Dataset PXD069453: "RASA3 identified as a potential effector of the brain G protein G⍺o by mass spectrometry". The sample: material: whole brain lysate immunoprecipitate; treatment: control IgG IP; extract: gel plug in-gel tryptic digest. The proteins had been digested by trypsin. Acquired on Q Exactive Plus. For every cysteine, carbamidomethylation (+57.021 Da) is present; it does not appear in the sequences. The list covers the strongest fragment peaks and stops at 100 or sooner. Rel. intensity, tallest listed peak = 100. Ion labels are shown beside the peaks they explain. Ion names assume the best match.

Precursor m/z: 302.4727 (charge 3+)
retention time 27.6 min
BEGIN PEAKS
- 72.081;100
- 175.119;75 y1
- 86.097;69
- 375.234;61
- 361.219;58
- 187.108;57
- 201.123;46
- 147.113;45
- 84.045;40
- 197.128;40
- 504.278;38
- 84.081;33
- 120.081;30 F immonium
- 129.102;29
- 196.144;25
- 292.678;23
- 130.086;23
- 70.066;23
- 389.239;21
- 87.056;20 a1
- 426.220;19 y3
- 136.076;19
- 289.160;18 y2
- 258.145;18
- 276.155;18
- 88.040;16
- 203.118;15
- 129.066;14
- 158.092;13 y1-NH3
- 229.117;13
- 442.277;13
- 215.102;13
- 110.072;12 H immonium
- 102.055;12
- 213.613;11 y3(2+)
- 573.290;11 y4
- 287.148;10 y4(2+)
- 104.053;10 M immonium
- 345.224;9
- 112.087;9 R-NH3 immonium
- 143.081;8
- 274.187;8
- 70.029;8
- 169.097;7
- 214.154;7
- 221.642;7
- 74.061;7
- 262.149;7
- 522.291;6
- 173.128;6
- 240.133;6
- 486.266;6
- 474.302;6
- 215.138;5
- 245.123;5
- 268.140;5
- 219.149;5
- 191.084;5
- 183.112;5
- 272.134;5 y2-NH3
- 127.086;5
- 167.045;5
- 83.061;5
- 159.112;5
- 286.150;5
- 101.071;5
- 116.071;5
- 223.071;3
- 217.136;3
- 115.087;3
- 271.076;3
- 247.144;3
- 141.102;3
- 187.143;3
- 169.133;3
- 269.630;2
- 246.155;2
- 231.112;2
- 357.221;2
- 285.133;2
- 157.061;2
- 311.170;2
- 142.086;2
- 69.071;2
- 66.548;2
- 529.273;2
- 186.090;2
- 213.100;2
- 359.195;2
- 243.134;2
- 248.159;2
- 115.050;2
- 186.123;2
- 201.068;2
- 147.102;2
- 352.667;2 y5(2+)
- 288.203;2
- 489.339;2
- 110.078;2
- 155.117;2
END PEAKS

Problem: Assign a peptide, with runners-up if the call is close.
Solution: NSMFHNR
Est. probability: 99%